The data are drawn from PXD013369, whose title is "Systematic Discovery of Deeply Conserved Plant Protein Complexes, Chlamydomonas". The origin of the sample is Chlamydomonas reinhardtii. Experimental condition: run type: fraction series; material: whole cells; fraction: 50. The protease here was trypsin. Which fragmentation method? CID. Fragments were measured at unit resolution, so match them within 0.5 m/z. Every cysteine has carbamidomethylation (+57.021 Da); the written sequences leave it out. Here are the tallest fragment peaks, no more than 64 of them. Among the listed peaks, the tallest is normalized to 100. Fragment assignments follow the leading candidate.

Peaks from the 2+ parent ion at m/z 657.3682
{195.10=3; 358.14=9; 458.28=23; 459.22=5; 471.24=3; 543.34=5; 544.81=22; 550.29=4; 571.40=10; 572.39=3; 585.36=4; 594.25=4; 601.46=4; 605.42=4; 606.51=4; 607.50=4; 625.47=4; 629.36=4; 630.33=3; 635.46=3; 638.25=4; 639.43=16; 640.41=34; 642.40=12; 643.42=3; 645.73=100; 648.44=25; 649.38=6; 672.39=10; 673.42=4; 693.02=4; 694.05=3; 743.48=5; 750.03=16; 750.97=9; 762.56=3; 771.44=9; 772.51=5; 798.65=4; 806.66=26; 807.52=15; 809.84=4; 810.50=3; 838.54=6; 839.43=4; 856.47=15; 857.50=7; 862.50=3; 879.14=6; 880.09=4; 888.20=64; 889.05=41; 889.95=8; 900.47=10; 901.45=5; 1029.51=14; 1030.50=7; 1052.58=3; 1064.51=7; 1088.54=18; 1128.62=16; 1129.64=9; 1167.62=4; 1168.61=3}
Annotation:
  458.28 y4
  571.40 y5
  672.39 y6
  771.44 y7
  900.47 y8
  1029.51 y9
  1128.62 y10
  543.34 b5
  642.40 b6
  743.48 b7
  856.47 b8
  1052.58 b10
  1167.62 b11
  838.54 b8-H2O
  648.44 prec-H2O^2
  459.22 y4 iso1
  572.39 y5 iso1
  643.42 b6 iso1
  673.42 y6 iso1
  772.51 y7 iso1
  857.50 b8 iso1
  901.45 y8 iso1
  1030.50 y9 iso1
  1129.64 y10 iso1
  1168.61 b11 iso1
Best hit: GKVEEVTLPVDK
Confidence in the match: 0.99
Other contenders: none found
PTMs: none; Theoretical neutral mass: 1312.7238 Da; Precursor error: -1.5 ppm; Matched intensity: 31%; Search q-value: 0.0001; From protein: Protein arginine N-methyltransferase 1 (PRMT1, A8IEF3); Protein's organism: Chlamydomonas reinhardtii; Residues whose order the peaks leave open: G1-K2, P9-V10